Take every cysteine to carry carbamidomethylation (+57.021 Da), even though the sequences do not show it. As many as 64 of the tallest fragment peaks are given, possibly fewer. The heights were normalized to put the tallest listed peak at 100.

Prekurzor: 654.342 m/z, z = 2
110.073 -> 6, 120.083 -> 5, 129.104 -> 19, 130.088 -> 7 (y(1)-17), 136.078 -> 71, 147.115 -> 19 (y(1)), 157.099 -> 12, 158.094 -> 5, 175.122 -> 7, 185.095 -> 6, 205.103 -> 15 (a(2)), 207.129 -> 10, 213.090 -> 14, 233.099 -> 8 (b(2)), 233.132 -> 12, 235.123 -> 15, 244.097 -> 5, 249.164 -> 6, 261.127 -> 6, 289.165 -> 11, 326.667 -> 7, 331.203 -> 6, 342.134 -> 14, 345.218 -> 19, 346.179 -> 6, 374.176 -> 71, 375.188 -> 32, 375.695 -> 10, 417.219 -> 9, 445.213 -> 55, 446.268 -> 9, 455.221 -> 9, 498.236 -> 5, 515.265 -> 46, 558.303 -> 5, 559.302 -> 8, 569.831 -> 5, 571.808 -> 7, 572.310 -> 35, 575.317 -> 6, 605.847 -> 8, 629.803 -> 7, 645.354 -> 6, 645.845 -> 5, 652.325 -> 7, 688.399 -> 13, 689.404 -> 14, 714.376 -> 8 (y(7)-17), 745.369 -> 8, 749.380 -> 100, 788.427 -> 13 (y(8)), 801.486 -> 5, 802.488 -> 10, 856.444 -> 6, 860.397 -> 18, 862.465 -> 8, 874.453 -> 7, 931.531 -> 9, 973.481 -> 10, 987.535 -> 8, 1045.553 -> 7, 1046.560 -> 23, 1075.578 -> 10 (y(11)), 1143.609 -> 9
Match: TMSTVGEIAEAAK (prob. 90%)
Modified residues: none
Elemental formula: C54H94N14O21S
Theoretical neutral mass: 1306.6439 Da
Matched intensity: 9%
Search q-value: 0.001
Measured neutral mass: 1306.669 Da

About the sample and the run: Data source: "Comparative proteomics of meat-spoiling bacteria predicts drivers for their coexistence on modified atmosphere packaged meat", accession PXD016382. Experimental condition: material: bacterial cells; medium: meat simulation medium; time: exponential growth phase. Protease used: trypsin. Peptides were fragmented with HCD and the spectra were recorded on Q Exactive HF-X.